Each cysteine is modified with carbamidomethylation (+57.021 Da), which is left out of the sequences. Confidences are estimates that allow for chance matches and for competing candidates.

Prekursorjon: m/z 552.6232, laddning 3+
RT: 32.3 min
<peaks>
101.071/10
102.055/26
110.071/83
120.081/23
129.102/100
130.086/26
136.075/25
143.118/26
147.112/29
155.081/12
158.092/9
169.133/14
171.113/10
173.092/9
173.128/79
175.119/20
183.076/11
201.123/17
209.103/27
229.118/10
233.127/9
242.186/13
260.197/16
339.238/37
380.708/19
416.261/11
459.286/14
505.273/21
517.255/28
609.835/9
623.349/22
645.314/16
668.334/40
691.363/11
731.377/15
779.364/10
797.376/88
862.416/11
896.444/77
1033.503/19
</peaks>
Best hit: GIT(-h2o)INAAHVEYSTAAR, 0.85
Chemical formula: C72H114N22O23
Monoisotopic mass: 1654.8427 Da
Bonds covered: 8 of 15
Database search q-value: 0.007
Neutral mass: 1654.848 Da
Marked peaks: Imm-E at 102.06, Imm-H at 110.07, Imm-Y at 136.08, a2 at 143.12, TA-H2O internal at 155.08, y1-NH3 at 158.09, b2 at 171.11, TA internal at 173.09, y1 at 175.12, VE-CO internal at 201.12, AH internal at 209.10, VE internal at 229.12, b8^2 at 380.71, y5 at 505.27, y9^2 at 517.26, b7 at 623.35, y12^2 at 645.31, y6 at 668.33, y7-H2O at 779.36, y7 at 797.38, y8 at 896.44, y9 at 1033.50

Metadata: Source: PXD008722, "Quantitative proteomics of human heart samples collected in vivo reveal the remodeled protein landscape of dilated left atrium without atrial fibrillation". The biological source of the sample is Homo sapiens. Recorded for this sample: material: right atrium biopsy; clinical group: mitral valve regurgitation; fraction: 2. Cleavage enzyme: trypsin. The spectra come from Q Exactive, and fragmentation was by HCD.